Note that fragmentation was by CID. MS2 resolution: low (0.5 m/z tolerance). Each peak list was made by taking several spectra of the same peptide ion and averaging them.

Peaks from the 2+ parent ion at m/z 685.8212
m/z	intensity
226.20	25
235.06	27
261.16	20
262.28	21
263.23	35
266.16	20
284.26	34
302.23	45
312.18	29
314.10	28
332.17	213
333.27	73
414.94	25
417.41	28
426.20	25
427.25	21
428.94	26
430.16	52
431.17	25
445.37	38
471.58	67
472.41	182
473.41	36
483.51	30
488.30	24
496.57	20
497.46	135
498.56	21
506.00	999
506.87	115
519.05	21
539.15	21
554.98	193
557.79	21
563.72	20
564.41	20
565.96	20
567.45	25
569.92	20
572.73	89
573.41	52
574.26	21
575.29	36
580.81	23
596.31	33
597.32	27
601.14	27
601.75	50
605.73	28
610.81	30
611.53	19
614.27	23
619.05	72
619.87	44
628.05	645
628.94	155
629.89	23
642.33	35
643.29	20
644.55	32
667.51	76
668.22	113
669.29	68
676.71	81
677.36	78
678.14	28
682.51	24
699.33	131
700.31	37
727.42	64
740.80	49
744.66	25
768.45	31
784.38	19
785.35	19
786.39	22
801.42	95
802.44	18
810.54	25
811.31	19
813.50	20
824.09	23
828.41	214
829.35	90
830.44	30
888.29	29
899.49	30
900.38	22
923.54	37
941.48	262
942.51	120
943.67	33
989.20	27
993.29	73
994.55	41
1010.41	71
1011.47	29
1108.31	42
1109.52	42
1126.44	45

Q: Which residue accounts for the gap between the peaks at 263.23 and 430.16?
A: A residue mass of 167.00, that of serine (S) with phosphorylation, matches the observed gap of 166.93.

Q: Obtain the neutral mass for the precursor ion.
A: It comes to 1369.628 Da, via (m/z − 1.00728) × 2.

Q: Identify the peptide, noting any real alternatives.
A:
1. VYS[Phospho]IENISTHK (0.99)

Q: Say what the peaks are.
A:
ion	m/z
a2	235.06
b2	263.23
y2-H2O	266.16
y2	284.26
b3-H3PO4	332.17
b3	430.16
b4-H3PO4	445.37
y4	472.41
y4 M+1	473.41
y9-H3PO4^2	506.00
y9^2	554.98
p-H2O^2	676.71
y6	699.33
y6 M+1	700.31
b6	786.39
b7-H3PO4	801.42
b7-H3PO4 M+1	802.44
y7	828.41
y7 M+1	829.35
b8-H3PO4	888.29
b7	899.49
y8-H2O	923.54
y8	941.48
y8 M+1	942.51
y9-H3PO4	1010.41
y9-H3PO4 M+1	1011.47
b10-H3PO4	1126.44

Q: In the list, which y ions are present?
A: y2, y4, y6, y7, y8 and y9.

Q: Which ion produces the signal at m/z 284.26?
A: m/z 284.26: y2, the last 2 residues (HK), charge 1+.

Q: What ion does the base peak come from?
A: The peak at m/z 506.00 is y9-H3PO4^2: the last 9 residues (SIENISTHK), charge 2+ after loss of phosphoric acid.

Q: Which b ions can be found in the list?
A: b2, b3, b6 and b7.